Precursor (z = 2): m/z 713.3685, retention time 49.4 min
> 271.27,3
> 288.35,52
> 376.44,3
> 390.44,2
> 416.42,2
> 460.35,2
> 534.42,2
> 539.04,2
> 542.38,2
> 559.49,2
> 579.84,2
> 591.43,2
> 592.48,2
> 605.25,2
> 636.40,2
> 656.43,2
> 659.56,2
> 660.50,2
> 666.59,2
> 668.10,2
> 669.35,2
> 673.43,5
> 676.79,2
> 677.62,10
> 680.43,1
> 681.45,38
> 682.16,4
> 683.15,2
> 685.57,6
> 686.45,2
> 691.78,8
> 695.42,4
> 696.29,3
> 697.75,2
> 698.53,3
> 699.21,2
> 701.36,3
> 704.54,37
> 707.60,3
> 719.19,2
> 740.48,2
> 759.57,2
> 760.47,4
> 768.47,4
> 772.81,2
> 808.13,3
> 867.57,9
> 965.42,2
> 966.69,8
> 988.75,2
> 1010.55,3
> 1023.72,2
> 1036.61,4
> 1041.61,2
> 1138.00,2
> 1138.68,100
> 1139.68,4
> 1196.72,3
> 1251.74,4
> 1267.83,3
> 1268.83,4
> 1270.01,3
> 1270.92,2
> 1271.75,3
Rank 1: (tmt)-C(cam)QSYVVGDLR - almost certain
Mods: a TMT 6/10/11-plex tag on the N-terminus and carbamidomethylation on C1 | Precursor error: -4.2 ppm | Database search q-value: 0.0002 | Observed mass: 1424.722 Da | Stretches of unproven order: Q2-Y4
Assigned peaks: 288.35 (y2), 460.35 (y4), 704.54 (precursor-H2O^2), 768.47 (b4), 867.57 (b5), 966.69 (b6), 1023.72 (b7), 1036.61 (y9), 1138.68 (b8), 1139.68 (b8+i), 1251.74 (b9)

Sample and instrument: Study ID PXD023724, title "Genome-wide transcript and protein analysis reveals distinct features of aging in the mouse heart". Sample source (organism): Mus musculus. Sample details: strain: Diversity Outbred; material: heart; mixed in run: 10 mice of ages 6, 12 and 18 months, both sexes. Enzymatic digestion was performed using trypsin. Setup: Orbitrap Fusion, CID. MS2 resolution: low (0.5 m/z tolerance).